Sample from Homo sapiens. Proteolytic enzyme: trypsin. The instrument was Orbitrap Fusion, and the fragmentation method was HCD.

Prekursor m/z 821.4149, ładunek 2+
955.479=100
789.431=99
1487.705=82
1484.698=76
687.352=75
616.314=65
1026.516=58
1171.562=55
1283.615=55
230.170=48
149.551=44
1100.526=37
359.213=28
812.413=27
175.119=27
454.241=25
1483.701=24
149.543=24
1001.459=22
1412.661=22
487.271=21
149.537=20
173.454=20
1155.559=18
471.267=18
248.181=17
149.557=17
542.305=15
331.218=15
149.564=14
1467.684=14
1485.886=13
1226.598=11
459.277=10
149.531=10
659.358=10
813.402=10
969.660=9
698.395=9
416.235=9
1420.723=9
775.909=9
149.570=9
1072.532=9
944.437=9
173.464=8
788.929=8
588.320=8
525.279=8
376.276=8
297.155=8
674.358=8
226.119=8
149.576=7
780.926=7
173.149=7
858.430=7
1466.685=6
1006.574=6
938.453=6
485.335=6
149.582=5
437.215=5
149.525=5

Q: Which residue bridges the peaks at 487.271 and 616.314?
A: The observed gap, 129.043, agrees with the residue mass of glutamate (E), 129.043.

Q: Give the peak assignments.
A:
mz,ion
175.119,y(1)
226.119,int(PQ)
230.170,tag ion
297.155,int(APQ)
331.218,a(1)
359.213,b(1)
416.235,b(2)
454.241,y(4)-NH3
459.277,a(3)
471.267,y(4)
487.271,b(3)
525.279,y(5)-NH3
542.305,y(5)
588.320,a(4)
616.314,b(4)
659.358,a(5)
687.352,b(5)
698.395,y(7)
812.413,p-H2O^2+
858.430,y(8)
938.453,y(9)-NH3
944.437,b(7)
955.479,y(9)
1001.459,b(8)
1026.516,y(10)
1072.532,a(9)
1100.526,b(9)
1155.559,y(11)
1171.562,b(10)
1226.598,y(12)
1283.615,y(13)

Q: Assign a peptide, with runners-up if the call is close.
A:
- [+229.1629]-EGAEAPC[+57.0215]GVAPQAR, probability 99%

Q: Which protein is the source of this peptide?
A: Prostasin (PRSS8, Q16651), residues 31 to 44.

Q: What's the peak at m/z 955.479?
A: The identity of the m/z 955.479 peak is y(9): the last 9 residues (PCGVAPQAR), charge 1+.